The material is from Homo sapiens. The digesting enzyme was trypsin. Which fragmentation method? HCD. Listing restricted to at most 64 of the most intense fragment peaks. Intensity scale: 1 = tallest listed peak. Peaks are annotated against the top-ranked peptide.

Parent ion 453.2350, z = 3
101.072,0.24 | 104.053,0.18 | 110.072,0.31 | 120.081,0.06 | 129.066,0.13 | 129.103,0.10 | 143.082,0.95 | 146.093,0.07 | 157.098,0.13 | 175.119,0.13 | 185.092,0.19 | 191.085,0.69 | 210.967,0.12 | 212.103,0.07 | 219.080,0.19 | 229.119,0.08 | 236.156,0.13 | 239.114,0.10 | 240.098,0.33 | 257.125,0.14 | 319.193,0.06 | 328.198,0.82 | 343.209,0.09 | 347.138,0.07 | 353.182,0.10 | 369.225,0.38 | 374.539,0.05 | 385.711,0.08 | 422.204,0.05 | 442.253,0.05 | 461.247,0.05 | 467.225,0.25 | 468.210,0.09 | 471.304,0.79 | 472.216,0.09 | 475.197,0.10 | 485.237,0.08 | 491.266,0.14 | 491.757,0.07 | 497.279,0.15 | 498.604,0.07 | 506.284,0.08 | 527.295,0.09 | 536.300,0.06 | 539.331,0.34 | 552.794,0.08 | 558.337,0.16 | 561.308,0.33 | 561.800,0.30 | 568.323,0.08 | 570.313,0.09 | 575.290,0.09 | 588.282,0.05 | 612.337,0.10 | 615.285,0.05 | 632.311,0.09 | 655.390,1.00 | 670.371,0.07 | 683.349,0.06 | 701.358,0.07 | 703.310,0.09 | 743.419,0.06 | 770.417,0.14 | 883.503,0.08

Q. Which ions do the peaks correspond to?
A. y4 = 471.304; y4++ = 236.156; y5 +S = 558.337; y6 +P = 655.390; y6++ = 328.198; y7 +D = 770.417; y7++ = 385.711; y8 +L = 883.503; y8++ = 442.253; y9++ +Q = 506.284; y10++ +Q = 570.313; b2 +SM = 219.080; b3 +Q = 347.138; b4 +Q = 475.197; b5 +L = 588.282; b6 +D = 703.310; y1-H2O = 129.103; y6-H2O++ = 319.193; y9-H2O++ = 497.279; y10-H2O++ = 561.308; y10-NH3++ = 561.800; a2 = 191.085; int. PS-CO = 157.098; int. PS = 185.092; int. LD = 229.119; int. QQ = 257.125; int. PSPA = 353.182; int. QQLD = 485.237; immonium Q = 101.072; immonium M = 104.053

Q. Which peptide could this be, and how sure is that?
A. SMQQLDPSPARK
How sure: 0.99

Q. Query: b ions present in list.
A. b2, b3, b4, b5 and b6.

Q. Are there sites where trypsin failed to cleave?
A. Yes, 1; the enzyme did not cut after R11.

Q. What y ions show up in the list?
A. y4, y5, y6, y7, y8, y9 and y10.